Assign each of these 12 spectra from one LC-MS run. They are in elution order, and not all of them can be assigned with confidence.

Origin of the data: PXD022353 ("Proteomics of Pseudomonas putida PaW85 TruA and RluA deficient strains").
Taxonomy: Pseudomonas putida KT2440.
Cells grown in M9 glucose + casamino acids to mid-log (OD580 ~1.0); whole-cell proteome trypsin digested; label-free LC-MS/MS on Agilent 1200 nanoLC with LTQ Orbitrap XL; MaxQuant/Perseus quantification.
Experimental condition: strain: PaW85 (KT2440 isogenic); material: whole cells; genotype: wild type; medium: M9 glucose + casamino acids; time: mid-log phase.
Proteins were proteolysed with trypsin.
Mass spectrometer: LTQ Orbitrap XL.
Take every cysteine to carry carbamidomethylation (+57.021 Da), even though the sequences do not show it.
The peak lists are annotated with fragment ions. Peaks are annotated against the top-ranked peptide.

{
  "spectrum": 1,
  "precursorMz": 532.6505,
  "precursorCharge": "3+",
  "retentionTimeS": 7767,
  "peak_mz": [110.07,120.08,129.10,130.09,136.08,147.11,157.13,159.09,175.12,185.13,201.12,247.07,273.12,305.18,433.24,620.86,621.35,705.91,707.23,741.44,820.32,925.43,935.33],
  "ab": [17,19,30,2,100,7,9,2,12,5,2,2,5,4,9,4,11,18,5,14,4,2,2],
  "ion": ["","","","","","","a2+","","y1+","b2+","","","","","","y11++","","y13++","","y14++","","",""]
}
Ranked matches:
- IAGLLEAQGIQVARR at M+1 (90%)
Modified residues: none
Explained intensity: 22%
Cleavages seen: 4 of 14
From protein: RNA polymerase sigma-54 factor (rpoN, P0A171)

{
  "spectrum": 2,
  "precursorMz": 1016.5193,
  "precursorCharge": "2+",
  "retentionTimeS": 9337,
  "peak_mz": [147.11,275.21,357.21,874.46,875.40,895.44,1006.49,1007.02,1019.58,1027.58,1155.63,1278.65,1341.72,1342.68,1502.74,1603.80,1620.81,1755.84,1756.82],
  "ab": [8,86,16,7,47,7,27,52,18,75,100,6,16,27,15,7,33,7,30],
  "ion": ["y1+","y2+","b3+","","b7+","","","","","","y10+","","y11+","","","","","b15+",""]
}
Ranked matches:
- KLDATCWPEQLANLDKK at M+2 (75%)
- KLDATCWPEQLADLDKK at M+1 (10%)
- something else (15%)
More than one sequence is compatible with the scan.

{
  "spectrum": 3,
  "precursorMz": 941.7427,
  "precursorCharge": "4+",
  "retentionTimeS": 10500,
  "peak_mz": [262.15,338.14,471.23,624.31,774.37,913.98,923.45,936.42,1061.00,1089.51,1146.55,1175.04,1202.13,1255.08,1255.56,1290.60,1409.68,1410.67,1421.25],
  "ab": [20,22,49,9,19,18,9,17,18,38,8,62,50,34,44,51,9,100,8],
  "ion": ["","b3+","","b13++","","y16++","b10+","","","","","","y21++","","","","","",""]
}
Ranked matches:
- EAHVGLTGGTPNLIYIDGKPAQKLTNDNLVDELEK at M+1 (50%)
- something else (50%)

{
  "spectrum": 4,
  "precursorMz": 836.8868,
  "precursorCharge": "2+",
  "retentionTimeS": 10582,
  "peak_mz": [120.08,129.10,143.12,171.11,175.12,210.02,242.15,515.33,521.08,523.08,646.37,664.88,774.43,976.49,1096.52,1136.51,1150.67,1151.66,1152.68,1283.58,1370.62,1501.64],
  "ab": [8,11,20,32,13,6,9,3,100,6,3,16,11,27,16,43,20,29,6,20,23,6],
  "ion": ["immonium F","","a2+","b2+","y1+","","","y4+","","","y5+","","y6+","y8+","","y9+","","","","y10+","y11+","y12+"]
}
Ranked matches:
- AVMSFCSDQMNLLR at M+1 (99%)
Modified residues: only the fixed ones
Explained intensity: 49%
Cleavages seen: 9 of 13
From protein: Phage recombinase (PP_3026, Q88IH3)

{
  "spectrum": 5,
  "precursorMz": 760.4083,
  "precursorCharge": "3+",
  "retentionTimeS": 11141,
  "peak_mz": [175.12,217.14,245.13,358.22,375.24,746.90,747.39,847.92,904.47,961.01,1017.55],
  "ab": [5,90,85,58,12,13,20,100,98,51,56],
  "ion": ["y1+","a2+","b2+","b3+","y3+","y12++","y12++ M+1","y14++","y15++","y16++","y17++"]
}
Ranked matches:
- MILLISDLHLQEERPDISR at M+1 (90%)
Modified residues: none
Explained intensity: 100%
Cleavages seen: 7 of 18
From protein: UDP-2,3-diacylglucosamine hydrolase (lpxH, Q88IU7)

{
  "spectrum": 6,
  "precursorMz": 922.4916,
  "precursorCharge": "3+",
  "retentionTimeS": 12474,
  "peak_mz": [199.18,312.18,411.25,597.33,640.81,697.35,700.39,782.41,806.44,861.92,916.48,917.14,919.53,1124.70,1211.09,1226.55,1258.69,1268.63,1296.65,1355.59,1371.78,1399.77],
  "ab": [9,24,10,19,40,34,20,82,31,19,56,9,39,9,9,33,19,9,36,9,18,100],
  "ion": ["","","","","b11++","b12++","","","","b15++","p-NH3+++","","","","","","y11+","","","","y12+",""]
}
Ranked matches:
- ERGVDVLEMHNLLTDIVQNKEALK at M+1 (60%)
- something else (40%)

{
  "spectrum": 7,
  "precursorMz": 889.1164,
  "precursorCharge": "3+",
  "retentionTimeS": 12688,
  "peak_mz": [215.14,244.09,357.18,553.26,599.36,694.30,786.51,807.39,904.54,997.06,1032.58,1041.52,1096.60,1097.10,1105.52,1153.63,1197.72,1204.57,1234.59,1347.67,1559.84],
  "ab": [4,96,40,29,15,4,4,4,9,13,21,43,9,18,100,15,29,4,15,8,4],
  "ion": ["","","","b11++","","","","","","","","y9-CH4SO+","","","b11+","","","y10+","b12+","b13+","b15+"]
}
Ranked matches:
- VKLAGMEDGFGEILVPTEEVVEM(ox)R at M+1 (60%)
- something else (40%)

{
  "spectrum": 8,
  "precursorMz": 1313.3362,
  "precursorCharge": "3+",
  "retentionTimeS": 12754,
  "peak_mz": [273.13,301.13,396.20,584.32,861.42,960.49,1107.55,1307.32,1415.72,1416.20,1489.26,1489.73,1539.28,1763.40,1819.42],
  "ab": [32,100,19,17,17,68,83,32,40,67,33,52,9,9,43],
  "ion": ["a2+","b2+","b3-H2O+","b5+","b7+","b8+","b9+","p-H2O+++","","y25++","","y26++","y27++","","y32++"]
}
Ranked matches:
- HYLGLNYVFPIASDQSLTLDFN(deam)GYKSDINNKYVK (30%)
- HYLGLNYVFPIASDQSLTLDFNGYKSDINNKYVK at M+1 (10%)
- HYLGLNYVFPIASDQSLTLDFNGYKSDINN(deam)KYVK (5%)
- HYLGLNYVFPIASDQSLTLDFNGYKSDIN(deam)NKYVK (5%)
- something else (50%)
A deamidated peptide is hard to tell from a heavier isotope of the unmodified one.

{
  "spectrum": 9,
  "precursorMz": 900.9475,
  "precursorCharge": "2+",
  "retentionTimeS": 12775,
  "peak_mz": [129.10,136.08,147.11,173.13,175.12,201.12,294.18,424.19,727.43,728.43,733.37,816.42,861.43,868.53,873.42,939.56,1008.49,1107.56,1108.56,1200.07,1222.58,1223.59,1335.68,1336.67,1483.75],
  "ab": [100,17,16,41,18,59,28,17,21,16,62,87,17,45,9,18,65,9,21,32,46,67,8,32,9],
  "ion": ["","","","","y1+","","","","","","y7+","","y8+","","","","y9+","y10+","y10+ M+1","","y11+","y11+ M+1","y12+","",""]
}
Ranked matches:
- STGAFLDVFQGPEFAGR at M+2 (90%)
Modified residues: none
Explained intensity: 36%
Cleavages seen: 7 of 16
From protein: Oxidoreductase, Pdr/VanB family (PP_1957, Q88LH5)

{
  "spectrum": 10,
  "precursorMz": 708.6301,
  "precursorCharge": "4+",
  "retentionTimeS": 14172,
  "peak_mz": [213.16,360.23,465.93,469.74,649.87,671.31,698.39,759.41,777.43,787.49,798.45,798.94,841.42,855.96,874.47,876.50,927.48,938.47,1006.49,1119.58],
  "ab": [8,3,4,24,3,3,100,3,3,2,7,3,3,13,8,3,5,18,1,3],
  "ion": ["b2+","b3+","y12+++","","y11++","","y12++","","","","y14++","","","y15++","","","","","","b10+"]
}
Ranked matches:
- VLFVCTANTLDSIPGPLLDRMEVIR at M+2 (90%)
Modified residues: only the fixed ones
Explained intensity: 65%
Cleavages seen: 6 of 24
From protein: Lon protease (lon-I, Q88MX5)

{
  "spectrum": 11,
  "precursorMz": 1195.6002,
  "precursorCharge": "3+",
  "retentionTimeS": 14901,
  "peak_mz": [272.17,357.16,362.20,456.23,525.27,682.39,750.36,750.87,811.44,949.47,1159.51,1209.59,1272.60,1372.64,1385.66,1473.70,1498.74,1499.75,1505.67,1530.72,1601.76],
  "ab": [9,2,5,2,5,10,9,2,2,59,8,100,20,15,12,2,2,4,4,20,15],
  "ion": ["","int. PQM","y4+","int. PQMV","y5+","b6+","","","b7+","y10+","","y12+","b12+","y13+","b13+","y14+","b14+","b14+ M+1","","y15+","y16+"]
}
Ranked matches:
- ILPQMVEADSGMIINIGSIAGTYPYPGGNVYGASK at M+1 (85%)
- something else (15%)
Modified residues: none
Explained intensity: 89%
Cleavages seen: 13 of 34
From protein: NADP-dependent dehydrogenase HI_1430 (PP_0488, Q88QK2)

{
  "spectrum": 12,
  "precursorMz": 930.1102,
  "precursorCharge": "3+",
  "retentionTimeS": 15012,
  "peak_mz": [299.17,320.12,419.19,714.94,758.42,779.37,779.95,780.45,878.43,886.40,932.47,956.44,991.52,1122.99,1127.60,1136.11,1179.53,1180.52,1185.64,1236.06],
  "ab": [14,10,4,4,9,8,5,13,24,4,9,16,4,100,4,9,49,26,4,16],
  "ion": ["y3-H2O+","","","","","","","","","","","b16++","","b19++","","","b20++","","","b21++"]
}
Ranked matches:
- RIFEDILAQEEEHADDMSDLLQGL at M+1 (60%)
- something else (40%)